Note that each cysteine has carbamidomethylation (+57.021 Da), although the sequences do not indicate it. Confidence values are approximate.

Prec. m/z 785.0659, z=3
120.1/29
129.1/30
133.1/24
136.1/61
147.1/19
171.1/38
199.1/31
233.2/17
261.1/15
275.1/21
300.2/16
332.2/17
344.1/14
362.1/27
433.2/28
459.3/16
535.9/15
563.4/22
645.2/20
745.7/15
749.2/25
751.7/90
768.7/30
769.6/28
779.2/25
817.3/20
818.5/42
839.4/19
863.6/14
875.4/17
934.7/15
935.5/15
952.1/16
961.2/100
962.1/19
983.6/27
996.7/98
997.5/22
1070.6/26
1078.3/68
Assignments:
m/z 147.1: y1 +K
m/z 275.1: y2 +K
m/z 459.3: y4 +AI
m/z 839.4: y7 +HQD
m/z 1070.6: y10 +SGS
m/z 535.9: y10^2
m/z 645.2: y12^2 +AF
m/z 768.7: y14^2 +FT
m/z 818.5: y15^2 +V
m/z 875.4: y16^2 +L
m/z 961.2: y18^2 +GD
m/z 996.7: y19^2 +A
m/z 1078.3: y20^2 +Y
m/z 751.7: y21^3 +P
m/z 199.1: b2 +TP
m/z 362.1: b3 +Y
m/z 433.2: b4 +A
m/z 129.1: y1-18
m/z 952.1: y18-18^2
m/z 344.1: b3-18
m/z 171.1: a2
m/z 817.3: b8 or b16-18^2
m/z 983.6: y9 or b19^2
m/z 779.2: prec-18^3
m/z 120.1: F immonium
m/z 136.1: Y immonium
Top hit: TPYAGDLVFTAFSGSHQDAIKK
Assignment confidence: secure
Not ruled out: none in contention
Chemical formula: C107H161N27O33
Calculated mass: 2352.1750 Da
Cleavages seen: 13 of 21
Measured neutral mass: 2352.176 Da
Order not fixed by the main ion series: G5-D6, F9-T10, A11-F12, S13-S15, H16-D18, A19-I20

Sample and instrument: Species in the dataset: Rhizobium sp. Leaf68 and Sphingomonas sp. Leaf257. The peptides result from digestion with trypsin. Instrument: Orbitrap Fusion; fragmentation: HCD. Fragment m/z values are accurate only to about 0.5.